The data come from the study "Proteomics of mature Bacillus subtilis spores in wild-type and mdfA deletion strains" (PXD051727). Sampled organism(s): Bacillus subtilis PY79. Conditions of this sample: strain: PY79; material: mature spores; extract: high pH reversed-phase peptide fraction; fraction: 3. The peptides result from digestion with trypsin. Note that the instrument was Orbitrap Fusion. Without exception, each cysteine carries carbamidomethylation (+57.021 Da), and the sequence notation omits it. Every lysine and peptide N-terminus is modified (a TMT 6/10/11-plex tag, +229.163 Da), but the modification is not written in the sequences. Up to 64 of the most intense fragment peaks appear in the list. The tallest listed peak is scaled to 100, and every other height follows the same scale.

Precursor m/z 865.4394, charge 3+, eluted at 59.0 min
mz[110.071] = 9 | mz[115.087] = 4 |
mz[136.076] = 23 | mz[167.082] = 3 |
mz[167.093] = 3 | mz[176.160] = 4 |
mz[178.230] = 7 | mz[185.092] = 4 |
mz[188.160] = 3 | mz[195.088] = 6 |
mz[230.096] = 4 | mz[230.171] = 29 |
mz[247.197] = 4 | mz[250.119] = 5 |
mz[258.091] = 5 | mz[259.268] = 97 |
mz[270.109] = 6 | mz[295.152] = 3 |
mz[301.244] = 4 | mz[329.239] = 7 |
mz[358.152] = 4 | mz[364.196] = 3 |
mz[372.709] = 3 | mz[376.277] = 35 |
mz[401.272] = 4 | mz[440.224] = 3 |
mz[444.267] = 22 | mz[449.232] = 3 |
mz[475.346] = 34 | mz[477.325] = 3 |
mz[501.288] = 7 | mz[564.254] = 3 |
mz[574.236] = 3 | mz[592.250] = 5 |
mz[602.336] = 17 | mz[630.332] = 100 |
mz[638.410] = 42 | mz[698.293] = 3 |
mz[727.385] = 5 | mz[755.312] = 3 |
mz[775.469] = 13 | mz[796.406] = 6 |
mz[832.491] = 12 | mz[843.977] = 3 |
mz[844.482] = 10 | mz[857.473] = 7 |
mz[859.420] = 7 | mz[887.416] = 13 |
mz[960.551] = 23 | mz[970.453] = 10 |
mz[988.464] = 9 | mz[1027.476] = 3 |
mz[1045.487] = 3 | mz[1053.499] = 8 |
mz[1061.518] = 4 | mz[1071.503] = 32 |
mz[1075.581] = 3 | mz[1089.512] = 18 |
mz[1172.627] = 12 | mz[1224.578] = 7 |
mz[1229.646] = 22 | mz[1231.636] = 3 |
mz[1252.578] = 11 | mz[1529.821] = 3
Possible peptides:
1. VDGEPCTTYIGPDGAGHYVK (confidence 0.99)
PTMs: only the fixed ones
Monoisotopic mass: 2593.2888 Da
Error: +2.9 ppm
Explained intensity: 72%
Bonds covered: 18 of 19
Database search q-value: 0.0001
Protein match: 6-phosphogluconate dehydrogenase, NADP(+)-dependent, decarboxylating (gndA, P80859)
Position in protein: 163-182
Species: Bacillus subtilis
Peak identities: imm H (110.071), imm Y (136.076), internal GH-CO (167.093), internal GH (195.088), internal PC-CO (230.096), intact tag (230.171), internal PC (258.091), internal GPD (270.109), a1 (301.244), b1 (329.239), internal GHY (358.152), y1 (376.277), b2 (444.267), y2 (475.346), b3 (501.288), a4 (602.336), b4 (630.332), y3 (638.410), b5 (727.385), y4 (775.469), y5 (832.491), a6 (859.420), b6 (887.416), y7 (960.551), b7-H2O (970.453), b7 (988.464), a8 (1061.518), b8-H2O (1071.503), y8 (1075.581), b8 (1089.512), y9 (1172.627), a9 (1224.578), y10 (1229.646), b9 (1252.578)